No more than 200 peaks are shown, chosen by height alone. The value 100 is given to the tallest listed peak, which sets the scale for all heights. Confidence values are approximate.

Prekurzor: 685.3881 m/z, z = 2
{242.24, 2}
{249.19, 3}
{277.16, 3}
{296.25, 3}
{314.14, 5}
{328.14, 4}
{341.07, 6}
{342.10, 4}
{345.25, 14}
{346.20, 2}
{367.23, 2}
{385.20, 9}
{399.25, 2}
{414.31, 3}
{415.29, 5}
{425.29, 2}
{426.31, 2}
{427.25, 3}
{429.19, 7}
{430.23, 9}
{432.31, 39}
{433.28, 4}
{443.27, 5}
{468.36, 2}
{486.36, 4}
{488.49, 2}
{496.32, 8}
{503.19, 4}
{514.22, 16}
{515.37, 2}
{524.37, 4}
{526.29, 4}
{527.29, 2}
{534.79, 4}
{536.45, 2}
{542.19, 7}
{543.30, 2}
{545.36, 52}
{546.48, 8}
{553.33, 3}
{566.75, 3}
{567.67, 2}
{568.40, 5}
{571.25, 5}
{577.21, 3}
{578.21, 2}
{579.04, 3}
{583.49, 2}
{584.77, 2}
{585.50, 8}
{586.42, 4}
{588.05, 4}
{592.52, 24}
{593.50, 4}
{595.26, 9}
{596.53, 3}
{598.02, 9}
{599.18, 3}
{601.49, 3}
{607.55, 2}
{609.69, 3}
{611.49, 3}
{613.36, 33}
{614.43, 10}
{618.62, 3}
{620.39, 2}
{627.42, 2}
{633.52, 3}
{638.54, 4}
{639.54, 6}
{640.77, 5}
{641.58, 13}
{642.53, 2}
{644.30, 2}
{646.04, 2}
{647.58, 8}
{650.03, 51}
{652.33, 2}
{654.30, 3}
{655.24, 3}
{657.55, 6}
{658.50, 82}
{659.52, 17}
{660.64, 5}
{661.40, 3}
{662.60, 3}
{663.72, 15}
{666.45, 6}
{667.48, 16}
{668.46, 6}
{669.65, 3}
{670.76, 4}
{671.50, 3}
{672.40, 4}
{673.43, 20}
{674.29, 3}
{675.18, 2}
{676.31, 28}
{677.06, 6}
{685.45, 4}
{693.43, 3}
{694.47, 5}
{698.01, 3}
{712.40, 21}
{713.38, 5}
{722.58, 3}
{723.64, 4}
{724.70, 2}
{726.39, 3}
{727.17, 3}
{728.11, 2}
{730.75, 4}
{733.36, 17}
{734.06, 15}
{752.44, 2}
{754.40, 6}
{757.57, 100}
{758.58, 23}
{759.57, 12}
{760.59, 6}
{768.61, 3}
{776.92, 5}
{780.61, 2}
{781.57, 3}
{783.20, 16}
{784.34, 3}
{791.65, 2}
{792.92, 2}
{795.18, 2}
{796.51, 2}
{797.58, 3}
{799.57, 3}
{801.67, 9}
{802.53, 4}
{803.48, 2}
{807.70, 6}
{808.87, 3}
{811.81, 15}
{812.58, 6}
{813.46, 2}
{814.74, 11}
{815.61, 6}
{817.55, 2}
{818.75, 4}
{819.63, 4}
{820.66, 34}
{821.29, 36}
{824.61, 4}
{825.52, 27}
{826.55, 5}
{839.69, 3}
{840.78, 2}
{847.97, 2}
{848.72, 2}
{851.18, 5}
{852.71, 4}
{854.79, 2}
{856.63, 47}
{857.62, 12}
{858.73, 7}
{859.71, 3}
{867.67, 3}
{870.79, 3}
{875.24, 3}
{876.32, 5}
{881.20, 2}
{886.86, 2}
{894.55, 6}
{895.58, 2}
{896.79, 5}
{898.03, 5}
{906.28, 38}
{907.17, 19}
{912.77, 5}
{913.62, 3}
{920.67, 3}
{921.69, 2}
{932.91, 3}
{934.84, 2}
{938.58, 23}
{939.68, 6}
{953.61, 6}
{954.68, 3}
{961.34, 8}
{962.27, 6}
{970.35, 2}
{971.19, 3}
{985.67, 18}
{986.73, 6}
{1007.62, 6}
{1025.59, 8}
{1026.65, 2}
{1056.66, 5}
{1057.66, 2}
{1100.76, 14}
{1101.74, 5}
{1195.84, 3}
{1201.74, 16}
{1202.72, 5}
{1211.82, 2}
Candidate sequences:
1. APTDEVVIISGLR (99%)
Modified residues: none; Precursor mass error: +0.3 ppm; Matched intensity: 48%; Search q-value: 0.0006; Source protein: Flotillin (SAMN02745229_00320, A0A1M5QHN4); Location: 27-39; Species: Butyrivibrio fibrisolvens; Precursor neutral mass: 1368.762 Da
Fragment assignments:
a3: 242.24
y3: 345.25
b4-H2O: 367.23
b4: 385.20
y4: 432.31
y4+i: 433.28
b5: 514.22
b5+i: 515.37
y5: 545.36
y5+i: 546.48
y11-H2O^2: 592.52
b6-H2O: 595.26
b6: 613.36
b6+i: 614.43
y12^2: 650.03
y6: 658.50
y6+i: 659.52
precursor-H2O^2: 676.31
b7: 712.40
b7+i: 713.38
y7: 757.57
y7+i: 758.58
b8: 825.52
b8+i: 826.55
y8: 856.63
y8+i: 857.62
b9: 938.58
b9+i: 939.68
y9: 985.67
y9+i: 986.73
b10-H2O: 1007.62
b10: 1025.59
b10+i: 1026.65
y10: 1100.76
y10+i: 1101.74
y11: 1201.74
y11+i: 1202.72

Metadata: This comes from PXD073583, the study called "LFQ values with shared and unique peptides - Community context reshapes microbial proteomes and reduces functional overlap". The sample: medium: YCFA medium. The digesting enzyme was trypsin. The fragments were produced by CID. Low-resolution MS/MS; allow 0.5 m/z on fragment masses.